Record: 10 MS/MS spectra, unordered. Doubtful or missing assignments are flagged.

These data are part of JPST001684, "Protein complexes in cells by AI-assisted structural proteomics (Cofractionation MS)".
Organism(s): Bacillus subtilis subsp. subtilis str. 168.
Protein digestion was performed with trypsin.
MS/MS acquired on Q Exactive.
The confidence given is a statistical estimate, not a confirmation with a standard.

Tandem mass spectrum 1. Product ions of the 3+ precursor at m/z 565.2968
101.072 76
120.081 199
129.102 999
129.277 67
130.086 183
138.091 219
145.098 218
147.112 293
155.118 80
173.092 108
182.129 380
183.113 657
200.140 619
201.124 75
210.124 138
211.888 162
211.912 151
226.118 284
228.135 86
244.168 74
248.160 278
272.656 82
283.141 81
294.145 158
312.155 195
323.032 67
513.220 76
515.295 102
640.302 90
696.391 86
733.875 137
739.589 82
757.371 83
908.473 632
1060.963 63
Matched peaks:
  101.072 a(1)+
  120.081 imm. F
  129.102 y(1)-H2O+
  130.086 y(1)-NH3+
  145.098 int(TA-CO)
  147.112 y(1)+
  173.092 int(TA)
  183.113 int(VT-H2O)
  200.140 a(2)+
  201.124 int(VT)
  210.124 b(2)-H2O+
  228.135 b(2)+
  248.160 y(2)+
  312.155 b(3)-NH3+
  640.302 b(7)-H2O+
  696.391 y(6)+
  733.875 y(14)++
  908.473 y(8)+
Best match: QVTASGNKPDTSFITK - 50%; alternatively QVTASGNKPDTSFLTK - 35%

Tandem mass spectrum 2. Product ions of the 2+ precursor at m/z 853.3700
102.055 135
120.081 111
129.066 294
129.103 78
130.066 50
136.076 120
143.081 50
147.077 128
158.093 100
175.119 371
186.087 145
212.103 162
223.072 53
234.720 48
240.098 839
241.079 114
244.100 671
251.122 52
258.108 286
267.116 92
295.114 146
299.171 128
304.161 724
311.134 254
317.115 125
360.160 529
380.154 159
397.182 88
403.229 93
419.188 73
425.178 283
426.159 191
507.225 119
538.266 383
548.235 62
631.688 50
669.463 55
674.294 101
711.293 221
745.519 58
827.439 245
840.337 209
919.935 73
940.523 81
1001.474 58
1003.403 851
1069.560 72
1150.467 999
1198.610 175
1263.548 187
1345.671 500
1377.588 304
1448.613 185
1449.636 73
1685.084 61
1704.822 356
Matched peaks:
  102.055 a(1)+
  120.081 imm. F
  136.076 imm. Y
  158.093 y(1)-NH3+
  175.119 y(1)+
  186.087 int(AN)
  240.098 b(2)-H2O+
  241.079 b(2)-NH3+
  258.108 b(2)+
  299.171 int(ANL)
  304.161 y(2)+
  311.134 b(3)-H2O+
  419.188 y(3)+
  425.178 b(4)-H2O+
  426.159 b(4)-NH3+
  538.266 b(5)-H2O+
  548.235 y(4)+
  711.293 y(5)+
  840.337 y(6)+
  1003.403 y(7)+
  1150.467 y(8)+
  1263.548 y(9)+
  1377.588 y(10)+
  1448.613 y(11)+
Best match: EQANLFYEYEDER - 99%
PTMs: none
Precursor mass error: -0.8 ppm
Protein: Putative cysteine ligase BshC (bshC, P55342)
Protein positions: 280-292

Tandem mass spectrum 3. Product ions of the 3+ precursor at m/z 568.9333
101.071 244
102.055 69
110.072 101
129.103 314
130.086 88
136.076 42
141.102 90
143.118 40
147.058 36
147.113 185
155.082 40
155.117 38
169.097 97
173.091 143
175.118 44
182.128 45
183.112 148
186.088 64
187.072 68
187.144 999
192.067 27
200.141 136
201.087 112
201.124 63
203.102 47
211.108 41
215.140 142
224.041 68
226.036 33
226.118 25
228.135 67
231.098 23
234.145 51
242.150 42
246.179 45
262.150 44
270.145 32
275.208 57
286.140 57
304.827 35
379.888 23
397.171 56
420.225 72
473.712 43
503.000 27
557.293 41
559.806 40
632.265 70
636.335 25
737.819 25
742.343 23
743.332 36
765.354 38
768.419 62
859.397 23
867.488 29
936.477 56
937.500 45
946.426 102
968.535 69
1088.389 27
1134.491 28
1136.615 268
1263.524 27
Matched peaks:
  101.071 imm. Q
  102.055 imm. E
  110.072 imm. H
  129.103 y(1)-H2O+
  130.086 y(1)-NH3+
  147.113 y(1)+
  187.144 a(2)+
  215.140 b(2)+
  246.179 y(2)+
  286.140 int(VEG)
  420.225 y(3)+
  473.712 y(7)++
  557.293 y(4)+
  632.265 y(10)++
  742.343 b(7)-NH3+
  859.397 y(6)+
  946.426 y(7)+
  1134.491 y(9)+
  1263.524 y(10)+
Best match: TLQVEGMSC[+71.0371]QHC[+71.0371]VK - 90%
Protein: Copper chaperone CopZ (copZ, O32221)
Protein positions: 5-18

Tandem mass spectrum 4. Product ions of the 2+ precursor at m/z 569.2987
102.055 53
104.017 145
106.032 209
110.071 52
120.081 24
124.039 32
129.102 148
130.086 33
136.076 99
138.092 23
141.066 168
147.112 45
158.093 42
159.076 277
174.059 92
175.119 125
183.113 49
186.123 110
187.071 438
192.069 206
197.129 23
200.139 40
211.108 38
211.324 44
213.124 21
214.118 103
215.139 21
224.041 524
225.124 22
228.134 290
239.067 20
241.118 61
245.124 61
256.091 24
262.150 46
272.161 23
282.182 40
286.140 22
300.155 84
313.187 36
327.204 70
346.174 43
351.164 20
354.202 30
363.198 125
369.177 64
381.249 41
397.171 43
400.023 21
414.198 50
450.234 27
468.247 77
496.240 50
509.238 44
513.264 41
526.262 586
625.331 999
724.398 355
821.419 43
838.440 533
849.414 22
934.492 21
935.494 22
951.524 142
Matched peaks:
  102.055 imm. E
  136.076 imm. Y
  158.093 y(1)-NH3+
  159.076 a(2)+
  175.119 y(1)+
  186.123 int(NV-CO)
  187.071 b(2)+
  200.139 int(LN-CO)
  214.118 int(NV)
  228.134 int(LN)
  245.124 y(2)-NH3+
  262.150 y(2)+
  272.161 a(3)+
  300.155 b(3)+
  313.187 int(NVV)
  327.204 int(LNV)
  346.174 y(3)-NH3+
  363.198 y(3)+
  397.171 b(4)-NH3+
  414.198 b(4)+
  496.240 b(5)-NH3+
  509.238 y(4)-NH3+
  513.264 b(5)+
  526.262 y(4)+
  625.331 y(5)+
  724.398 y(6)+
  821.419 y(7)-NH3+
  838.440 y(7)+
  934.492 y(8)-NH3+
  935.494 y(8)-NH3+ isotope
  951.524 y(8)+
Best match: GELNVVYTSR - 99%
PTMs: none
Precursor mass error: +0.2 ppm
Protein: Uncharacterized UDP-glucosyltransferase YdhE (ydhE, O05496)
Protein positions: 179-188

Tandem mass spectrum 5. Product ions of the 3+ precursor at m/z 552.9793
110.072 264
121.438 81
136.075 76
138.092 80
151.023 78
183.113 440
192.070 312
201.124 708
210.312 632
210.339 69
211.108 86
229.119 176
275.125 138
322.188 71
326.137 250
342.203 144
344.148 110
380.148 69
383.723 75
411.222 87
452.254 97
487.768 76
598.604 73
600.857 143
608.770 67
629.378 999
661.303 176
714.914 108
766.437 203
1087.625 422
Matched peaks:
  110.072 imm. H
  201.124 a(2)+
  211.108 b(2)-H2O+
  229.119 b(2)+
  275.125 int(HH)
  322.188 y(2)+
  326.137 b(3)-H2O+
  342.203 int(DLI)
  344.148 b(3)+
  383.723 y(6)++
  452.254 y(7)++
  487.768 y(8)++
  600.857 y(10)++
  629.378 y(5)+
  714.914 y(12)++
  766.437 y(6)+
  1087.625 y(9)+
Best match: EVDLIIAHHPPIFR - 99%
PTMs: none
Precursor mass error: +0.8 ppm
Protein: GTP cyclohydrolase 1 type 2 homolog (yqfO, P54472)
Protein positions: 61-74

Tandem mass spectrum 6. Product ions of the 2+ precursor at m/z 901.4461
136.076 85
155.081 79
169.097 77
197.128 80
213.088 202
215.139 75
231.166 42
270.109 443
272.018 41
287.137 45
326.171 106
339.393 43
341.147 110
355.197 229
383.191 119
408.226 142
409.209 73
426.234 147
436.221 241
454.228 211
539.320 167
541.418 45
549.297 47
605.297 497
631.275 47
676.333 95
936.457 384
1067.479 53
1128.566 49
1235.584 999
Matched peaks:
  136.076 imm. Y
  155.081 int(GP)
  169.097 int(PA)
  213.088 int(PD)
  270.109 int(GPD)
  326.171 int(PDI)
  341.147 int(AGPD)
  383.191 int(GPDI)
  426.234 a(5)+
  436.221 b(5)-H2O+
  454.228 b(5)+
  549.297 b(6)-H2O+
  605.297 y(5)+
  676.333 y(6)+
  936.457 y(8)+
  1067.479 y(9)+
  1235.584 y(11)+
Best match: LAGPDIPAMPYAPTMEK - 90%
PTMs: none
Precursor mass error: -0.8 ppm
Protein: 2-oxoisovalerate dehydrogenase subunit beta (bfmBAB, P37941)
Protein positions: 292-308

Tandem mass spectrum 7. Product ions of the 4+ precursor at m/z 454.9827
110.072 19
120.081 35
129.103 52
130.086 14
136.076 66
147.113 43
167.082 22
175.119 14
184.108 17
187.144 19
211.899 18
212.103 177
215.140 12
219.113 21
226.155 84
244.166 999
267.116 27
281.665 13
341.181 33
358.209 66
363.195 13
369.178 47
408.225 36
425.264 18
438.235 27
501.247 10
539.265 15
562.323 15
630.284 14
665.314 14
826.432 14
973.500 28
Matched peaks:
  110.072 imm. H
  120.081 imm. F
  136.076 imm. Y
  175.119 y(1)+
  281.665 y(4)++
  363.195 y(5)++
  425.264 y(3)+
  501.247 b(4)+
  562.323 y(4)+
  630.284 b(5)+
  826.432 y(6)+
  973.500 y(7)+
Best match: ERSQETIFTYHHIR - 90%
PTMs: none
Precursor mass error: +0.0 ppm
Protein: Holliday junction branch migration complex subunit RuvA (ruvA, O05392)
Protein positions: 38-51

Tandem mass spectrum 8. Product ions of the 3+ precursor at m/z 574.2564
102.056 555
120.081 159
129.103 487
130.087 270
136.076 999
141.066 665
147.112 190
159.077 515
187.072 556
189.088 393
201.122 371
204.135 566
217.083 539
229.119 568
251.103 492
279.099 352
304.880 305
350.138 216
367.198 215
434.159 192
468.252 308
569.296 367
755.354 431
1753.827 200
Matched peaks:
  102.056 imm. E
  129.103 y(1)-H2O+
  130.087 y(1)-NH3+
  136.076 imm. Y
  147.112 y(1)+
  159.077 a(2)+
  187.072 b(2)+
  189.088 int(TS)
  201.122 int(DI-CO)
  204.135 y(2)+
  217.083 int(SE)
  229.119 int(DI)
  251.103 int(DY-CO)
  279.099 int(DY)
  350.138 int(DYA)
  367.198 y(3)+
  468.252 y(4)+
  569.296 y(5)+
  755.354 y(7)+
Best match: ADIDYATSEADTTYGK - 90%
PTMs: none
Precursor mass error: -0.1 ppm
Protein: Small ribosomal subunit protein uS3 (rpsC, P21465)
Protein positions: 179-194

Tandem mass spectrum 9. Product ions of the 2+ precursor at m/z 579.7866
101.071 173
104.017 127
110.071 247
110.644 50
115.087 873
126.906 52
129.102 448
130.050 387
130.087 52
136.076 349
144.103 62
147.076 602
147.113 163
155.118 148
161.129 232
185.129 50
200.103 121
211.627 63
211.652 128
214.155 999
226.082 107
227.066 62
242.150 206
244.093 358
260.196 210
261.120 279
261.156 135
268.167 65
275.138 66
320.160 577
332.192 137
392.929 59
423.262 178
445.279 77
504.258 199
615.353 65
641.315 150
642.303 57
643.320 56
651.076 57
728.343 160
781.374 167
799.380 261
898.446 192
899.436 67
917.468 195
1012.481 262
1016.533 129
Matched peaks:
  101.071 imm. Q
  110.071 imm. H
  130.050 y(1)-NH3+
  147.076 y(1)+
  244.093 y(2)-NH3+
  261.120 y(2)+
  268.167 a(3)+
  504.258 b(5)+
  641.315 b(6)+
  728.343 b(7)+
  781.374 b(8)-H2O+
  799.380 b(8)+
  898.446 b(9)+
  1012.481 b(10)+
Best match: (-17.03)-QAIAHHSAVNQ - 99%
PTMs: cyclisation to pyroglutamate on the N-terminus
Precursor mass error: +0.8 ppm
Protein: Acetylornithine aminotransferase (argD, P36839)
Protein positions: 375-385

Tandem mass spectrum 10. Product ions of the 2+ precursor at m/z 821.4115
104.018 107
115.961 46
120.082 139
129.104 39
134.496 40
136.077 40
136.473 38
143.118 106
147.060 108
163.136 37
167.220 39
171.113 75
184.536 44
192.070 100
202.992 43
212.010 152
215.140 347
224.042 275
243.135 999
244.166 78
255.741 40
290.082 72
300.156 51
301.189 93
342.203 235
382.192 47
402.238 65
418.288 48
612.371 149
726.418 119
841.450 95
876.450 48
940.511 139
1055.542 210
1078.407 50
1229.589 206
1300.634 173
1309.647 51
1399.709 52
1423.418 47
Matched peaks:
  129.104 y(1)-H2O+
  143.118 int(VA-CO)
  171.113 int(VA)
  215.140 a(2)+
  243.135 b(2)+
  244.166 y(2)+
  290.082 int(C[+71.0371]D)
  300.156 int(EVA)
  301.189 y(3)+
  342.203 b(3)+
  402.238 y(4)+
  612.371 y(6)+
  726.418 y(7)+
  841.450 y(8)+
  940.511 y(9)+
  1055.542 y(10)+
  1229.589 y(11)+
  1300.634 y(12)+
  1399.709 y(13)+
Best match: LEVAC[+71.0371]DVDNPLTGPK - 90%
Protein: Glycerate kinase (glxK, P42100)
Protein positions: 188-202